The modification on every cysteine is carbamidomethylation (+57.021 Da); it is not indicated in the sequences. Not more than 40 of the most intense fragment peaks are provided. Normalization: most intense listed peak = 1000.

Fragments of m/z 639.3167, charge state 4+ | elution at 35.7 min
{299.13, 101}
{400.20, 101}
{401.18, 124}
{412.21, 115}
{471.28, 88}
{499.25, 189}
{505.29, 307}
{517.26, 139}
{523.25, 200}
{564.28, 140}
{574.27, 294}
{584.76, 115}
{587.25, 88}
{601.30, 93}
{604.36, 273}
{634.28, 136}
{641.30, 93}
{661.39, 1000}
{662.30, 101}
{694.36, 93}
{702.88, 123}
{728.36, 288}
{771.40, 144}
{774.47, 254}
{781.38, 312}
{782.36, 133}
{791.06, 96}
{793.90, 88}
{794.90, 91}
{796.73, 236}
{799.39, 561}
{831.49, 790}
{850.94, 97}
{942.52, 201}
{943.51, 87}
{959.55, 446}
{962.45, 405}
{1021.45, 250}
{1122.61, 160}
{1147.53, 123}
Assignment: PAPAADMTTLAGHQQLWDTVM[+15.9949]KR (low) / PAPAADM[+15.9949]TTLAGHQQLWDTVMKR (very low)
Neutral mass: 2553.238 Da
Fragment assignments for the first candidate: {"523.25": "b_6", "793.90": "b_16-NH3^2"}

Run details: Organism: Mycobacterium phage Bxb1. Highly purified mycobacteriophage Bxb1 particles were digested to identify the proteins associated with the phage particle. A single run of purified phage particles was analysed. Recorded for this sample: material: purified phage particles; extract: SDS lysate, S-trap tryptic digest. Peptides were generated by digestion with trypsin. Spectra were acquired on timsTOF Pro 2.